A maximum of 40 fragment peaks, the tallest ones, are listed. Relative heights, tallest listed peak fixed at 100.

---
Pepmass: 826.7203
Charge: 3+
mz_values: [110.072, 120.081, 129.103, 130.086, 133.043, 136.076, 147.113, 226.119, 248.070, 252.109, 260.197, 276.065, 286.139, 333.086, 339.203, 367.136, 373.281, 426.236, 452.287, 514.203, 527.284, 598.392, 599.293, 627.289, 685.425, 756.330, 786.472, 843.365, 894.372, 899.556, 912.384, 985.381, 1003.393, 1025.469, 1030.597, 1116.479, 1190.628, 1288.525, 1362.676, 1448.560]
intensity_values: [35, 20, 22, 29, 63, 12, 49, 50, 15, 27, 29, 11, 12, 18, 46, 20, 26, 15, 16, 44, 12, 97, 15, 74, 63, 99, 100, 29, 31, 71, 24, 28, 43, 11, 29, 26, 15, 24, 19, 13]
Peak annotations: 110.072 immonium H, 120.081 immonium F, 129.103 y1-H2O, 130.086 y1-NH3, 133.043 immonium C(cam), 147.113 y1, 226.119 internal PQ, 248.070 internal SC(+57.02), 252.109 b2, 260.197 y2, 276.065 internal DC(+57.02), 286.139 internal LGD, 333.086 internal GDC(+57.02), 339.203 internal PQL, 367.136 b3, 373.281 y3, 426.236 internal SPQL, 452.287 internal PQLL, 514.203 b4, 598.392 y5, 599.293 a5, 627.289 b5, 685.425 y6, 756.330 b6, 786.472 y7, 843.365 b7, 899.556 y8, 985.381 b8-H2O, 1003.393 b8, 1030.597 y9, 1116.479 b9, 1190.628 y10, 1288.525 b11, 1362.676 y12, 1448.560 b12
Best hit: HNDFLESC(+57.02)LGDC(+57.02)MLTSPQLLK, secure
Molecular formula: C105H168N28O35S3
Intensity explained: 93%
Bond coverage: 17 of 20
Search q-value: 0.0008
Observed mass: 2477.139 Da

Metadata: The study's record names Spodoptera frugiperda and Trichoplusia ni. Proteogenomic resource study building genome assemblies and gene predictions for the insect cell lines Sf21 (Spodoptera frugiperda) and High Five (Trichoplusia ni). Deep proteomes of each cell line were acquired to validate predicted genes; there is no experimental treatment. Experimental condition: strain: Sf21; material: cells; extract: tryptic peptides, high pH reversed-phase prefractionated; method: MaxQuant Andromeda peak list, HCD FTMS. The enzyme used for digestion was trypsin. Peaks come from MaxQuant's processed lists, in which most multiply charged fragments are given as 1+.